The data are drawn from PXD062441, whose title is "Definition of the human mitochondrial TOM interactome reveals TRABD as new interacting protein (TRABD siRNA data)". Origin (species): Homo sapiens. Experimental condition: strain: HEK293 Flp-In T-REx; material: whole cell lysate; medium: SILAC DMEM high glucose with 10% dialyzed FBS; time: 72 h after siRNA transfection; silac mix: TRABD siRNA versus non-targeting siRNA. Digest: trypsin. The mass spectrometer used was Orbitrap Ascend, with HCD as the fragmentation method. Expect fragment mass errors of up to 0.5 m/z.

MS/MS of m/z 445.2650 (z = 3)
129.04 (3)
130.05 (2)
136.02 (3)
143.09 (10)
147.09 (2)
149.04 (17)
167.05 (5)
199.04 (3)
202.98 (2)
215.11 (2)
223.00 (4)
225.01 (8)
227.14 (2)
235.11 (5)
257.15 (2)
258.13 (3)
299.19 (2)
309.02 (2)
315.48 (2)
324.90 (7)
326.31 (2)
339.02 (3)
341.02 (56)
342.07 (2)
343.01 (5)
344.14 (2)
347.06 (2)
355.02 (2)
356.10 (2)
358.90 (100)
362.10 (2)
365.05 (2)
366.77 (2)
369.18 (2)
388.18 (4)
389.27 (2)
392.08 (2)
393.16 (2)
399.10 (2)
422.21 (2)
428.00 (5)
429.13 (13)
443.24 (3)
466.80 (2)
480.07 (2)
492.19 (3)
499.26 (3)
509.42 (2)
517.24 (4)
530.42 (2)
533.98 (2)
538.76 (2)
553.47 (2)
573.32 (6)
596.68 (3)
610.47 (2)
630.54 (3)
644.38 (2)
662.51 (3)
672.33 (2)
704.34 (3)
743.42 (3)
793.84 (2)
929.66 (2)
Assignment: [Carbamidomethyl]-LPHSVLLEIQK (doubtful, 35%)
Fragment matches: 147.09 y_1; 388.18 y_3; 517.24 y_4; 743.42 y_6; 929.66 y_8; 533.98 y_9++; 492.19 b_4; 704.34 b_6; 129.04 y_1-H2O; 258.13 y_2-NH3; 499.26 y_4-H2O; 143.09 a_1